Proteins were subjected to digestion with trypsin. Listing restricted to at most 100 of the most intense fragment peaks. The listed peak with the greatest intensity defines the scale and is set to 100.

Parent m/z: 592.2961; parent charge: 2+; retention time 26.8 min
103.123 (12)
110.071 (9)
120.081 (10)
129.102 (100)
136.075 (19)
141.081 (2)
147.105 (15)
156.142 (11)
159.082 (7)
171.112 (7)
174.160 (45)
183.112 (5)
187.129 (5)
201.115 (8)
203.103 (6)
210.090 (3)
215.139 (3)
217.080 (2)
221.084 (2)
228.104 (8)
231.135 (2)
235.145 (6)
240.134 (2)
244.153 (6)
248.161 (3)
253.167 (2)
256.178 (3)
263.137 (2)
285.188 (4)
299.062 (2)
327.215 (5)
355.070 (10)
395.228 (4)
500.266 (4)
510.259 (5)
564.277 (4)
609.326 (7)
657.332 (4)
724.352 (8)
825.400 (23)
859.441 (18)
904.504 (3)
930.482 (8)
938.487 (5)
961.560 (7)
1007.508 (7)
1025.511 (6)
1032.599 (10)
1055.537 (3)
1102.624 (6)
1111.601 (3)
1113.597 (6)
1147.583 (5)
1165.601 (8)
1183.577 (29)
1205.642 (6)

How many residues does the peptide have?
It has 11 residues.

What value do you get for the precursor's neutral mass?
1182.578 Da, where the mass equals 2 times (m/z − 1.00728).

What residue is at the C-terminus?
K = lysine.

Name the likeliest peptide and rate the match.
ASSLTDVDFTK (99%)

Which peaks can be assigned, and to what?
* 120.081 = F immonium
* 129.102 = y_1-H2O
* 231.135 = y_2-NH3
* 248.161 = y_2
* 395.228 = y_3
* 510.259 = y_4
* 609.326 = y_5
* 724.352 = y_6
* 825.400 = y_7
* 938.487 = y_8
* 1007.508 = y_9-H2O
* 1025.511 = y_9

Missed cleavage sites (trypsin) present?
None were missed.

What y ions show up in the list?
y2, y3, y4, y5, y6, y7, y8 and y9.

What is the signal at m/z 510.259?
mz=510.259; ion=y_4; description=the last 4 residues (DFTK), charge 1+

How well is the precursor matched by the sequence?
The calculated m/z equals 592.2957; accordingly, the error equals +0.7 ppm.